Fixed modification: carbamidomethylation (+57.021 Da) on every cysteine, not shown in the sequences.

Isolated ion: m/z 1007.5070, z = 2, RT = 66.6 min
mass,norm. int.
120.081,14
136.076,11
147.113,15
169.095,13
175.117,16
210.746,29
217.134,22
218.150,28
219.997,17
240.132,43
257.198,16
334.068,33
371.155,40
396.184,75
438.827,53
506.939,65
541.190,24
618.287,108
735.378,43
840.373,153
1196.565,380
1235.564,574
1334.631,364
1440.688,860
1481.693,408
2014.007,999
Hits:
- (pyro)-QQGVPDRVNEEVFIAMAK 90%
Modified residues: cyclisation to pyroglutamate on the N-terminus
Share of listed intensity explained: 59%
Backbone bonds with an ion: 6 of 17
Protein: Phytoene dehydrogenase (PDS, Q6J213)
Protein positions: 230-247
Species: Chlamydomonas reinhardtii
Order not fixed by the main ion series: Q1-V4, P5-E11, I14-M16
Peaks accounted for: 120.081: imm(F) | 147.113: y1 | 218.150: y2 | 396.184: b4 | 618.287: b11^2+ | 1235.564: b11 | 1334.631: b12 | 1481.693: b13 | 2014.007: prec

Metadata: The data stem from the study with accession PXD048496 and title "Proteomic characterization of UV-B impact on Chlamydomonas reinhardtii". Organism: Chlamydomonas reinhardtii. The sample: material: cells, membrane-enriched pellet; treatment: control (UV-B blocked); time: 16 h; medium: High Salt Medium. The digesting enzyme was trypsin. Acquisition instrument: Q Exactive HF.